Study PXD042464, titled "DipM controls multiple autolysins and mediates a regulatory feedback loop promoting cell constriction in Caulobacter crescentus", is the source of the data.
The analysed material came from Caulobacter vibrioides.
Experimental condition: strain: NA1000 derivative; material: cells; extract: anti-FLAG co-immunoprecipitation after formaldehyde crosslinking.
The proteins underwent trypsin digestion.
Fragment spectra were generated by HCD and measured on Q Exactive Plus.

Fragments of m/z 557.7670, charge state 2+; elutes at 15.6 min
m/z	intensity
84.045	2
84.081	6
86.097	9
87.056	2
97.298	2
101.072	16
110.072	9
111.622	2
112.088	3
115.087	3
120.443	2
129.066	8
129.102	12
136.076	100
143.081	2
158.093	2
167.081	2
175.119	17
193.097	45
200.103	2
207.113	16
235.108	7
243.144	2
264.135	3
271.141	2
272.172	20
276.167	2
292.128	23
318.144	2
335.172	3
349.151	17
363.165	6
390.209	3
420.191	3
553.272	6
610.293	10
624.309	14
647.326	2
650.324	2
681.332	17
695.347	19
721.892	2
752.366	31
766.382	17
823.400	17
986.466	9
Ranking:
1) QYLDTM[Oxidation]ATR	0.90
Mods: oxidation on M6 | Molecular formula: C46H75N13O17S | Monoisotopic mass: 1113.5125 Da | Mass error: +6.3 ppm | Explained intensity: 41% | Backbone bonds with an ion: 4 of 8 | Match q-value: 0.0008 | Source protein: RNA polymerase sigma factor (CCNA_01390, A0A0H3C7Z4) | Position in protein: 528-536 | Observed mass: 1113.519 Da | Order not fixed by the main ion series: L3-A7
Fragment matches: 84.045 -> imm. Q-NH3, 86.097 -> imm. L/I, 101.072 -> a1, 112.088 -> imm. R-NH3, 136.076 -> imm. Y, 158.093 -> y1-NH3, 175.119 -> y1, 264.135 -> a2, 276.167 -> y2, 292.128 -> b2, 823.400 -> y7, 986.466 -> y8